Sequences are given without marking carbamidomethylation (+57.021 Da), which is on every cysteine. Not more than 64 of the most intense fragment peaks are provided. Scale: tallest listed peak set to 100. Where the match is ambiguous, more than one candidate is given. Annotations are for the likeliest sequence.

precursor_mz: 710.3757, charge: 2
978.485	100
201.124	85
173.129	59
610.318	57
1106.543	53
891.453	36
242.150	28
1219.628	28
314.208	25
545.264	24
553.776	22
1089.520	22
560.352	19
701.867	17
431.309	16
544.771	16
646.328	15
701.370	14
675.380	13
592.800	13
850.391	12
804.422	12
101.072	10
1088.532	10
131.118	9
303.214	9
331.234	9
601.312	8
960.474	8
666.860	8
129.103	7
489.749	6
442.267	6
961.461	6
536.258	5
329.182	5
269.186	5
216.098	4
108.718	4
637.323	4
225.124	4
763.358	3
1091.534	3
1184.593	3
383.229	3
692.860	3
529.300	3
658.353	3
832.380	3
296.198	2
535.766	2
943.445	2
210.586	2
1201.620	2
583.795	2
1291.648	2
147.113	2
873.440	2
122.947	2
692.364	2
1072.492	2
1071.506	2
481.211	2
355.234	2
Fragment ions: y1 +K at 147.113; y2 +R at 303.214; y3 +K at 431.309; y4 +E at 560.352; y5 +D at 675.380; y6 +E at 804.422; y7 +S at 891.453; y8 +S at 978.485; y8^2 at 489.749; y9 +Q at 1106.543; y9^2 at 553.776; y10 +L at 1219.628; y10^2 at 610.318; y11^2 +L at 666.860; b2 +SL at 201.124; b3 +L at 314.208; b4 +Q at 442.267; b5 +S at 529.300; b11^2 at 637.323; y1-18 at 129.103; y5-17 at 658.353; y7-18 at 873.440; y8-18 at 960.474; y8-17 at 961.461; y9-18 at 1088.532; y9-17 at 1089.520; y9-18^2 at 544.771; y9-17^2 at 545.264; y10-18 at 1201.620; y10-18^2 at 601.312; b3-18 at 296.198; a2 at 173.129; precursor-18^2 at 701.370; precursor-17^2 at 701.867; int. QS at 216.098; int. LQ at 242.150; int. LQS at 329.182; int. LLQ at 355.234; Q immonium at 101.072
Proposed peptide: SLLQSSEDEKRK (99%)
Formula: C58H102N18O23; Theoretical neutral mass: 1418.7365 Da; Precursor mass error: +0.2 ppm; Explained intensity: 87%; From protein: Major antigen-like (LOC116302485, A0A6P8ILG1); Observed mass: 1418.737 Da; Order taken from the database: none

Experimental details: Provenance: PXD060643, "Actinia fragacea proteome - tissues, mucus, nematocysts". Sample species: Actinia fragacea. Conditions of this sample: extract: SDT buffer protein extract, trypsin digest. The protease used was trypsin. For these measurements the instrument was Q Exactive HF and fragmentation was done by HCD.